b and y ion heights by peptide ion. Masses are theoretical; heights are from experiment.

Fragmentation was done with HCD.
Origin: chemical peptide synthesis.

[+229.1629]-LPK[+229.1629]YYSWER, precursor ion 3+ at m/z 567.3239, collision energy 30
679.359;100% (y8²⁺),
763.426;59% (b8²⁺),
175.119;55% (y1),
343.254;38% (b1),
605.865;27% (b6²⁺),
698.905;22% (b7²⁺),
562.349;15% (b5²⁺),
480.818;9% (b4²⁺),
399.286;7% (b3²⁺),
577.273;3% (y4),
740.336;3% (y5),
490.241;2% (y3),
304.162;1% (y2),
630.832;1% (y7²⁺)

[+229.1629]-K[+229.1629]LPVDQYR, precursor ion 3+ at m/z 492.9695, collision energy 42
466.241;100% (y3),
506.334;99% (b5²⁺),
294.218;76% (b1²⁺),
350.760;74% (b2²⁺),
175.119;72% (y1),
777.389;35% (y6),
448.820;21% (b4²⁺),
581.268;13% (y4),
338.182;12% (y2),
587.428;12% (b1),
399.286;10% (b3²⁺),
890.473;10% (y7),
570.363;9% (b6²⁺),
680.336;8% (y5),
389.198;3% (y6²⁺),
651.895;3% (b7²⁺),
700.512;3% (b2),
1011.660;2% (b5)

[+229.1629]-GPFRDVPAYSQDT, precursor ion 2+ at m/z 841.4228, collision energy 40
535.303;100% (b8²⁺),
802.441;100% (b5),
499.785;78% (b7²⁺),
287.192;59% (b1),
616.835;59% (b9²⁺),
120.066;41% (y1),
531.313;41% (b3),
781.894;41% (b12²⁺),
1069.599;38% (b8),
451.258;35% (b6²⁺),
660.351;30% (b10²⁺),
901.509;22% (b6),
235.092;19% (y2),
687.414;19% (b4),
724.380;19% (b11²⁺),
781.336;19% (y7),
1232.662;11% (b9),
1319.695;11% (b10),
363.151;8% (y3),
998.562;8% (b7),
450.183;5% (y4)

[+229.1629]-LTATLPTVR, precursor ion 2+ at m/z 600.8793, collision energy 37
729.471;100% (b5),
616.387;93% (b4),
858.504;84% (y8),
175.119;71% (y1),
343.254;32% (b1),
927.571;31% (b7),
757.457;26% (y7),
515.339;22% (b3),
444.302;21% (b2),
472.288;21% (y4),
686.420;16% (y6),
1026.640;16% (b8),
585.372;11% (y5),
274.187;5% (y2),
826.524;4% (b6)

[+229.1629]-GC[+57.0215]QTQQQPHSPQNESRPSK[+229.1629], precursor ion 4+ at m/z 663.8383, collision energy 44
575.281;100% (b3),
560.361;86% (y3),
676.329;84% (b4),
636.349;77% (y9²⁺),
804.387;76% (b5),
679.865;70% (y10²⁺),
447.222;68% (b2),
1271.691;52% (y9),
932.446;39% (b6),
402.250;31% (y5²⁺),
287.192;26% (b1),
1060.504;22% (b7),
376.276;21% (y1),
1358.723;21% (y10),
803.494;15% (y5),
693.357;14% (y16³⁺),
280.684;13% (y3²⁺),
587.823;11% (y8²⁺),
748.394;11% (y11²⁺),
463.308;9% (y2)

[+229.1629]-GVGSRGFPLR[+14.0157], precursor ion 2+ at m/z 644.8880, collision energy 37
189.135;100% (y1),
1100.641;15% (b9),
302.219;10% (y2),
287.192;8% (b1),
550.824;7% (b9²⁺),
603.361;7% (y5),
386.260;5% (b2),
399.271;5% (y3),
494.282;4% (b8²⁺),
443.282;3% (b3),
445.756;3% (b7²⁺),
686.415;3% (b5),
343.711;2% (b5²⁺),
530.314;2% (b4),
743.436;2% (b6),
890.505;2% (b7),
423.751;1% (y7²⁺)

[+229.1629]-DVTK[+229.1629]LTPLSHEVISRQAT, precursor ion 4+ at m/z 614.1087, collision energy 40
558.855;100% (b6²⁺),
774.447;49% (y7),
707.440;48% (b9²⁺),
663.924;45% (b8²⁺),
451.789;43% (b4²⁺),
508.331;42% (b5²⁺),
903.489;38% (y8),
675.378;36% (y6),
562.294;20% (y5),
560.663;15% (b11³⁺),
345.197;11% (b1),
607.381;8% (b7²⁺),
444.266;6% (b2),
120.066;5% (y1),
517.648;5% (b10³⁺),
593.685;5% (b12³⁺),
1127.580;5% (y10),
1040.548;4% (y9),
520.778;3% (y9²⁺),
475.262;2% (y4)

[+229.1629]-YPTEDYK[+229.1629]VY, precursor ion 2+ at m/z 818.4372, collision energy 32
393.234;100% (b1),
1243.641;86% (y8),
801.471;54% (y4),
835.404;46% (b5),
678.366;37% (b7²⁺),
727.900;21% (b8²⁺),
638.407;19% (y3),
916.498;14% (y5),
720.377;9% (b4),
1045.540;8% (y6),
1146.588;8% (y7),
998.467;7% (b6),
622.324;5% (y8²⁺),
591.334;4% (b3),
490.286;3% (b2)

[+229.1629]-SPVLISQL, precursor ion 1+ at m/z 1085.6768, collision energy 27
739.492;100% (b5),
626.407;69% (b4),
513.323;31% (b3),
826.524;30% (b6),
954.582;26% (b7),
769.482;25% (y7),
317.202;23% (b1),
347.193;2% (y3),
573.361;2% (y5),
460.277;1% (y4)

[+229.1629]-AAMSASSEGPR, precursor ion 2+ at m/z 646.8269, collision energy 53
301.207;100% (b1),
175.119;96% (y1),
372.244;89% (b2),
329.193;70% (y3),
590.317;63% (b4),
503.285;50% (b3),
661.354;25% (b5),
272.172;24% (y2),
748.386;10% (b6)

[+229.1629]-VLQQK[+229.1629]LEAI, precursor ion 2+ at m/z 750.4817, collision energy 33
649.416;100% (b7²⁺),
684.934;63% (b8²⁺),
329.239;38% (b1),
584.895;32% (b6²⁺),
528.352;30% (b5²⁺),
1171.725;21% (y8),
442.323;19% (b2),
570.381;14% (b3),
1058.641;12% (y7),
930.582;10% (y6),
698.440;8% (b4),
802.524;8% (y5)

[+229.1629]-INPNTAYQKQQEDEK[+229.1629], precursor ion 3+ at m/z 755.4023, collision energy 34
749.388;100% (y4),
840.478;85% (b6),
877.446;85% (y5),
505.318;77% (y2),
376.276;62% (y1),
620.345;62% (y3),
1003.541;62% (b7),
1005.505;54% (y6),
457.297;46% (b2),
694.380;46% (b10²⁺),
567.304;38% (y7²⁺),
1131.600;38% (b8),
343.254;31% (b1),
769.441;31% (b5),
1133.600;31% (y7),
503.256;23% (y6²⁺),
668.393;23% (b4)